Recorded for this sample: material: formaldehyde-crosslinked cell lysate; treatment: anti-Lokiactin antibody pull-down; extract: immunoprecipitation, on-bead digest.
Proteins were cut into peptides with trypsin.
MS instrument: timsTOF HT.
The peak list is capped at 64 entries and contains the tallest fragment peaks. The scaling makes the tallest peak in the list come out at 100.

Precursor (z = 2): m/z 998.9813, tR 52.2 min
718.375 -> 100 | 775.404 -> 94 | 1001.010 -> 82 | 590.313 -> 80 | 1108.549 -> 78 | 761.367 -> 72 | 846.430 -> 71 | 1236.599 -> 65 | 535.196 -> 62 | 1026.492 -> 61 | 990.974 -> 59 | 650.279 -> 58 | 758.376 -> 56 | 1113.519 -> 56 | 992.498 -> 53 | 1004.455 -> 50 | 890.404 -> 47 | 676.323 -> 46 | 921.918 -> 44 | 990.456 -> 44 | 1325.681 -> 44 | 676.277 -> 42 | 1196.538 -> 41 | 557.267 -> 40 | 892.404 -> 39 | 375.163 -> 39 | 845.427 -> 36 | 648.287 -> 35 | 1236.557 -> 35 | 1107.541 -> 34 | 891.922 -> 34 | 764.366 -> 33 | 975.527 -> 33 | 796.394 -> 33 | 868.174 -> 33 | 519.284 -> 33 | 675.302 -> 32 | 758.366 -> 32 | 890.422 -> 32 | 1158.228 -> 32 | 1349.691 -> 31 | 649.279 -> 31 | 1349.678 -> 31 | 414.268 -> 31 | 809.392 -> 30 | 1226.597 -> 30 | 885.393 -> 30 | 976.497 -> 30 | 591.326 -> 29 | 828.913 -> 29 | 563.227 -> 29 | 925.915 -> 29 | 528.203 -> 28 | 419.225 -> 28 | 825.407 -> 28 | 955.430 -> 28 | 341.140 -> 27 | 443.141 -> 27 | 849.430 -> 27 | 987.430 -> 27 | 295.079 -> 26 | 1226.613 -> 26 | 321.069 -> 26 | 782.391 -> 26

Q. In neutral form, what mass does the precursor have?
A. The calculation (m/z − 1.00728) × 2 returns 1995.948 Da.

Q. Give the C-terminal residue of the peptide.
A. K (lysine).

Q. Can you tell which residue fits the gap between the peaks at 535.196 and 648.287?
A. That is a gap of 113.091, so it matches leucine or isoleucine (L/I) (residue mass 113.084).

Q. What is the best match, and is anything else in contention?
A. TIC(cam)C(cam)ILENFQQADGTVK
Probability correct: 0.99

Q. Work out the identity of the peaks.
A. 375.163 b3; 519.284 y5; 535.196 b4; 590.313 y6; 648.287 b5; 718.375 y7; 761.367 b6; 846.430 y8; 890.404 b7; 891.922 y15^2; 987.430 b8-NH3; 990.456 parent-NH3^2; 1004.455 b8; 1107.541 y10; 1236.599 y11; 1349.678 y12

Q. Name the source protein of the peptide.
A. Serine--tRNA ligase (NEF87_002830, A0ABY6HSQ2), residues 393 to 409.

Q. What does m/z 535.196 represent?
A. It is b4 at m/z 535.196: the first 4 residues (TICC), charge 1+.

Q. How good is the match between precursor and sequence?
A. Theoretical m/z 998.9770; mass error +4.3 ppm.

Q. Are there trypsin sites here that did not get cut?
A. Zero missed sites.